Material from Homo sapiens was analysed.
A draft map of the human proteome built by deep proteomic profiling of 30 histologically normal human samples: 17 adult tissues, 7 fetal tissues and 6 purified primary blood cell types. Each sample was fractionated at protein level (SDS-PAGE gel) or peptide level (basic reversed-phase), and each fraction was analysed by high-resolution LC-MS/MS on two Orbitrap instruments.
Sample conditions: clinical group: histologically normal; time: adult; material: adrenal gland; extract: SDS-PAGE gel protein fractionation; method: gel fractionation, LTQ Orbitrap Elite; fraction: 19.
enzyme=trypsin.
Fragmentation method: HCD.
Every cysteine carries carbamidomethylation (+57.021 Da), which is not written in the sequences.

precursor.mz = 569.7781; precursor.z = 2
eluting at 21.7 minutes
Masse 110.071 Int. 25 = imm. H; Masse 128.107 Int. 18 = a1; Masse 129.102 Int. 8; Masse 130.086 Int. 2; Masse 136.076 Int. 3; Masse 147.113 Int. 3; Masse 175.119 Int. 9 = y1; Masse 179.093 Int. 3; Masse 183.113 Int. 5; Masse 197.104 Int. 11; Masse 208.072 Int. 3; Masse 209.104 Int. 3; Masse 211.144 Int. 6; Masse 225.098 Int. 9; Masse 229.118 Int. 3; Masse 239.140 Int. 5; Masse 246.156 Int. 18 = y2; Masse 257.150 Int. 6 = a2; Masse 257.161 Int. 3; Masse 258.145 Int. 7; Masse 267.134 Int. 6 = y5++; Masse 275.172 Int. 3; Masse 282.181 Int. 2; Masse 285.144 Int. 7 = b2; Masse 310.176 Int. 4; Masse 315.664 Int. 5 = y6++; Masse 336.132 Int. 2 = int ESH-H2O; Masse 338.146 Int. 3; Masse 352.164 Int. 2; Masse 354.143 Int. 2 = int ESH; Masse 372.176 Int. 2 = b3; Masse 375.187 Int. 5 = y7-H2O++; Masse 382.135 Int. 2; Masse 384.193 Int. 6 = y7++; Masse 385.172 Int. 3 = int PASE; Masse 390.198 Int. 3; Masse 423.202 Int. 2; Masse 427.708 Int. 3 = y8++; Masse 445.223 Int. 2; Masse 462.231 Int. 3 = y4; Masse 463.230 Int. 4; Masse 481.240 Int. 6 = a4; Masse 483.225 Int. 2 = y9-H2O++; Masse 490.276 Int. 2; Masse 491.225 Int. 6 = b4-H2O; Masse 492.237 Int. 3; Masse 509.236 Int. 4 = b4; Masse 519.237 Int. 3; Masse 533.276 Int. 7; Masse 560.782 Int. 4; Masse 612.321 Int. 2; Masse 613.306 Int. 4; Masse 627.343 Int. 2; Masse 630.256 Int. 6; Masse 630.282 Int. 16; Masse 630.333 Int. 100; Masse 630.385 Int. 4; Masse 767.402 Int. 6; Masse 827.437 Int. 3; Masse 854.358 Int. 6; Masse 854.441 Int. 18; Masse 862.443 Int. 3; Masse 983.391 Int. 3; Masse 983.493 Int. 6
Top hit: (+42.01)-LESHPASEAR - 99%
Modified residues: acetylation on the N-terminus
Formula: C47H75N15O18
Mass error: +0.2 ppm
Cleavages seen: 7 of 9
Stretches of unproven order: L1-E2, S7-E8